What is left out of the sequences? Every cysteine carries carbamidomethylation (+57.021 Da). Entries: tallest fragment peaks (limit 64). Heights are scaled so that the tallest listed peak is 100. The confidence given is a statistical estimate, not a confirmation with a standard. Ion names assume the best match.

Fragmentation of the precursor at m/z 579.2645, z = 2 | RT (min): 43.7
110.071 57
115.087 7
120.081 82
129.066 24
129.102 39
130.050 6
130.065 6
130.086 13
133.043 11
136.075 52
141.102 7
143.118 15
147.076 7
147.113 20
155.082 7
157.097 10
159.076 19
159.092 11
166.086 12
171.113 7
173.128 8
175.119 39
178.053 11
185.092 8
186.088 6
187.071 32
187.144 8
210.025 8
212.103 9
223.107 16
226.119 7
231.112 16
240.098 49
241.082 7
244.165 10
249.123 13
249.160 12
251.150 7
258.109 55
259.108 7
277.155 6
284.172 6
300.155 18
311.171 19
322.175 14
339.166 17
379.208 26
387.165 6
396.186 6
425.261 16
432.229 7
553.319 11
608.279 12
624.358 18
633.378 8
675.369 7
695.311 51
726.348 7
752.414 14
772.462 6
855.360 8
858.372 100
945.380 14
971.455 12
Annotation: 175.119 y(1) | 379.208 y(3) | 608.279 y(5) | 695.311 y(6) | 858.372 y(7) | 971.455 y(8) | 187.071 b(2) | 300.155 b(3) | 159.076 a(2) | 120.081 imm(F) | 136.075 imm(Y)
Peptide matches:
* DAIYSNDFGR (0.99)
Mods: none
Elemental formula: C50H72N14O18
Calculated mass: 1156.5149 Da
Precursor error: -0.4 ppm
Intensity explained: 39%
Cleavages seen: 6 of 9
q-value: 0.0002
Source protein: BnaCnng28630D protein (BnaCnng28630D, A0A078J095)
Organism: Brassica napus
Cleavage: one end was not made by the enzyme
Stretches of unproven order: D1-A2, N6-D7, F8-G9

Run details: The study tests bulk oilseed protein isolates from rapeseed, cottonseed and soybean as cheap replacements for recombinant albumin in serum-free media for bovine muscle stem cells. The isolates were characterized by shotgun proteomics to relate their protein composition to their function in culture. Sample conditions: organism: Brassica napus; material: rapeseed protein isolate; extract: alkaline extraction, acid precipitation, soluble at pH 7.2, ultrafiltration 3 kDa. Proteolysis was carried out with trypsin. MS/MS on Orbitrap Exploris 480, fragmentation by HCD.